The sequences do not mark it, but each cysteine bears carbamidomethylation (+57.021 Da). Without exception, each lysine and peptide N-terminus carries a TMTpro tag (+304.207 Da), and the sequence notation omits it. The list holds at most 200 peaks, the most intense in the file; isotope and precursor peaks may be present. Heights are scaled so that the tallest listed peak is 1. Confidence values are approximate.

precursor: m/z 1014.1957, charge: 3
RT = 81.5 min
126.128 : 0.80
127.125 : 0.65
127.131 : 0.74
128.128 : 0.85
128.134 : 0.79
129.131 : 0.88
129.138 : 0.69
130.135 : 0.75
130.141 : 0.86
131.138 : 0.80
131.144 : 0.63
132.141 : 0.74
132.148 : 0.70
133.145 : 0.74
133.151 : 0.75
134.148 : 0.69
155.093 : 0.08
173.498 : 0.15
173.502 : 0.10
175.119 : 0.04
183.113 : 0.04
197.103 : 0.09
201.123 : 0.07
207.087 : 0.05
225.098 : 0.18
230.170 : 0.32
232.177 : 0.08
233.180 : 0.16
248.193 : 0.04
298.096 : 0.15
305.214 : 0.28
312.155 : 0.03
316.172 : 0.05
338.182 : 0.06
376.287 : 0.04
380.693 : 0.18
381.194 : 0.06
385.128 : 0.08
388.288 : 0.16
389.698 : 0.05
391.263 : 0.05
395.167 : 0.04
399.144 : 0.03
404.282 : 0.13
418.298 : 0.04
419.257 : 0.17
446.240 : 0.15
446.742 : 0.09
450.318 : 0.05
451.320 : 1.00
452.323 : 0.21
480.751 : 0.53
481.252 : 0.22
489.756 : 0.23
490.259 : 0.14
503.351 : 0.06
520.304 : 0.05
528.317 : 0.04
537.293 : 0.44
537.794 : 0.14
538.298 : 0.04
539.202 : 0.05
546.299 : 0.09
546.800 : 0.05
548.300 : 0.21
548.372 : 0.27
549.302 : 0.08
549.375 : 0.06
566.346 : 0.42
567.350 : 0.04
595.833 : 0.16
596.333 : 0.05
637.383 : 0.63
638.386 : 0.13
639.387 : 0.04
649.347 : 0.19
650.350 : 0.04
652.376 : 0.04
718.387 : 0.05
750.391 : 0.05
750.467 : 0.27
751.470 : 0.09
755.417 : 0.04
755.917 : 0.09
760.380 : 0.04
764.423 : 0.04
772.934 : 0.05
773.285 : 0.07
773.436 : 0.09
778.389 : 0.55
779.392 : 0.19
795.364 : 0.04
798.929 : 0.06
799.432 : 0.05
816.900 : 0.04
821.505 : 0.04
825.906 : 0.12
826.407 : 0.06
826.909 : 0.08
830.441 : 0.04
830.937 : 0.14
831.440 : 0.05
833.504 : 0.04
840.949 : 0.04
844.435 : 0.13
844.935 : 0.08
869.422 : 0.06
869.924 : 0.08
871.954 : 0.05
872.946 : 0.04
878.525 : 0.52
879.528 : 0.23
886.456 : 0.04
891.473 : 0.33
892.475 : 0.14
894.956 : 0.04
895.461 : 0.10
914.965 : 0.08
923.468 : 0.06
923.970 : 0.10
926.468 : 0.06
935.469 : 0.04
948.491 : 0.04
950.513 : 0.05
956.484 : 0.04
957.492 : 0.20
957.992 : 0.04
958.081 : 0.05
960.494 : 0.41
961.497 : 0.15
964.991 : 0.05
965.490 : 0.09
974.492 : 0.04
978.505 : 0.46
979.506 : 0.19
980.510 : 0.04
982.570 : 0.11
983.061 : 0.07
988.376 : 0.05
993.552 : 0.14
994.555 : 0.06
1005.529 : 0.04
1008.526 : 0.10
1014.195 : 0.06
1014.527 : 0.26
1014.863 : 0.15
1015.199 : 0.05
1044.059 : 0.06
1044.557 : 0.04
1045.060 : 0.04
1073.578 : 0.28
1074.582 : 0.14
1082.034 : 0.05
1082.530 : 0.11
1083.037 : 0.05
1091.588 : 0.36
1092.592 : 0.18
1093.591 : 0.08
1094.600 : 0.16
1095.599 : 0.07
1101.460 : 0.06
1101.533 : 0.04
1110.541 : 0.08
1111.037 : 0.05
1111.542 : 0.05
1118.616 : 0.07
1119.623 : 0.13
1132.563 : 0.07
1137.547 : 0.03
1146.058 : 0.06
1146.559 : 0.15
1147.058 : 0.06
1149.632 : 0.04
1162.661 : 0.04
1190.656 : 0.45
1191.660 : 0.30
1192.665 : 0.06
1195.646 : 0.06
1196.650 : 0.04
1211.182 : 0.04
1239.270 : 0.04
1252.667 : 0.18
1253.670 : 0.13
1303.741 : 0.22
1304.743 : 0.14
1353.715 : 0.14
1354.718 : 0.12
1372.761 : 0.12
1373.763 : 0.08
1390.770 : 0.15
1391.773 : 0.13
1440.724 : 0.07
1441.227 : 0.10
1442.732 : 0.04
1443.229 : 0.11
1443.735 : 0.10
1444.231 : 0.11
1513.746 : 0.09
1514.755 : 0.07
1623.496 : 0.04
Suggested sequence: NETELSLVLSHCTGTTDGAIADK - very strong
Mods: only the fixed ones; Elemental formula: C116[13C]14H216N30[15N]4O46S; Monoisotopic mass: 3039.5680 Da; Error: -0.9 ppm; Matched intensity: 76%; Cleavages seen: 22 of 22; Species: Rattus norvegicus; Neutral mass: 3039.565 Da; Order taken from the database: none
Identified fragments: y1 (451.320) | y2 (566.346) | y3 (637.383) | y4 (750.467) | y5 (821.505) | y6 (878.525) | y7 (993.552) | y8 (1094.600) | y9 (1195.646) | y10 (1252.667) | y11 (1353.715) | y12 (1513.746) | y13(2+) (825.906) | y14(2+) (869.422) | b1 (419.257) | b2 (548.300) | b3 (649.347) | b4 (778.389) | b5 (891.473) | b6 (978.505) | b7 (1091.588) | b8 (1190.656) | b9 (1303.741) | b10 (1390.770) | b11(2+) (764.423) | b12(2+) (844.435) | b13(2+) (894.956) | b14(2+) (923.468) | b17(2+) (1082.034) | b18(2+) (1110.541) | b19(2+) (1146.058) | y13-18(2+) (816.900) | b4-18 (760.380) | b6-18 (960.494) | b7-18 (1073.578) | b10-18 (1372.761) | b11-18(2+) (755.417) | b15-18(2+) (964.991) | b18-18(2+) (1101.533) | b19-17(2+) (1137.547) | a1 (391.263) | a2 (520.304) | a4 (750.391) | a6 (950.513) | a8 (1162.661) | precursor-17(3+) (1008.526) | precursor(3+) (1014.195) | int(LS-18) (183.113) | int(SH-28) (197.103) | int(LS) (201.123) | int(SH-18) (207.087) | int(SH) (225.098) | int(HC) (298.096) | int(LSH) (338.182) | int(SHC) (385.128) | int(HCT) (399.144) | cleaved tag (305.214) | reporter ion (126.128) | reporter ion (127.125) | reporter ion (127.131) | reporter ion (128.128) | reporter ion (128.134) | reporter ion (129.131) | reporter ion (129.138) | reporter ion (130.135) | reporter ion (130.141) | reporter ion (131.138) | reporter ion (131.144) | reporter ion (132.141) | reporter ion (132.148) | reporter ion (133.145) | reporter ion (133.151) | reporter ion (134.148) | y1 13C (452.323) | b2 13C (549.302) | y2 13C (567.350) | y3 13C (638.386) | y3 13C2 (639.387) | b3 13C (650.350) | y4 13C (751.470) | b4 13C (779.392) | y13(2+) 13C (826.407) | y13(2+) 13C2 (826.909) | b12(2+) 13C (844.935) | y14(2+) 13C (869.924) | y6 13C (879.528) | b5 13C (892.475) | b14(2+) 13C (923.970) | b6-18 13C (961.497) | b15-18(2+) 13C (965.490) | b6 13C (979.506) | b6 13C2 (980.510) | y7 13C (994.555) | b7-18 13C (1074.582) | b17(2+) 13C (1082.530) | b17(2+) 13C2 (1083.037) | b7 13C (1092.592) | b7 13C2 (1093.591) | y8 13C (1095.599) | b18(2+) 13C (1111.037) | b18(2+) 13C2 (1111.542) | b19(2+) 13C (1146.559) | b19(2+) 13C2 (1147.058) | b8 13C (1191.660) | b8 13C2 (1192.665) | y9 13C (1196.650) | y10 13C (1253.670) | b9 13C (1304.743) | y11 13C (1354.718) | b10-18 13C (1373.763) | b10 13C (1391.773) | y12 13C (1514.755)

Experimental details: Biological source: Rattus norvegicus. Experimental condition: material: whole brain. The proteins underwent trypsin digestion. Mass spectrometer Orbitrap Fusion, fragmentation HCD.